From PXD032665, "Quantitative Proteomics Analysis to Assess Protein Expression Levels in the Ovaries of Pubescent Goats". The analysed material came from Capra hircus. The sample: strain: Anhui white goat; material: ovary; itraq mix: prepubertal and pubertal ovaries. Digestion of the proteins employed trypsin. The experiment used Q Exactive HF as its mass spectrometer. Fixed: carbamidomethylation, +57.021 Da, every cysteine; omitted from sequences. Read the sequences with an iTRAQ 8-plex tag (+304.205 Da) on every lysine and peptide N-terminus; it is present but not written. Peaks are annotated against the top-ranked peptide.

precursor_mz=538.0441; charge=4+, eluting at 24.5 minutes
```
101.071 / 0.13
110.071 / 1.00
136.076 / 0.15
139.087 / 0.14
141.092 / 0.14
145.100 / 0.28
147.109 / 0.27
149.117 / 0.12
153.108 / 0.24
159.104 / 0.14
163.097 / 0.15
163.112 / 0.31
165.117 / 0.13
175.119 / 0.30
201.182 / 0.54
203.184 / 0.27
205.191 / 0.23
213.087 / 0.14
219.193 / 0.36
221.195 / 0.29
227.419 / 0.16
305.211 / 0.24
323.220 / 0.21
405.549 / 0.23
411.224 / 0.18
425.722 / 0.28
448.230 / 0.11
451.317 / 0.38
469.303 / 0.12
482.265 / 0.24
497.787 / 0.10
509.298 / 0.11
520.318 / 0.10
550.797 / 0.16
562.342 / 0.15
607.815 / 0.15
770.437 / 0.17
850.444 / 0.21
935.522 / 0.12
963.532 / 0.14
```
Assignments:
451.32  y1
850.44  b4
425.72  b4++
963.53  b5
482.27  b5++
550.80  b6++
607.82  b7++
405.55  b7+++
448.23  b8+++
562.34  y2-NH3
935.52  a5
101.07  imm. Q
110.07  imm. H
305.21  cleaved tag
Candidate sequences:
#1 RMEELHNQEVQK 0.98
Modifications: only the fixed ones; Monoisotopic mass: 2148.1571 Da; Matched intensity: 40%; Bond coverage: 6 of 11; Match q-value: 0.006; Source protein: Non-POU domain-containing octamer-binding protein (NONO, A0A452DKZ8); Neutral mass: 2148.147 Da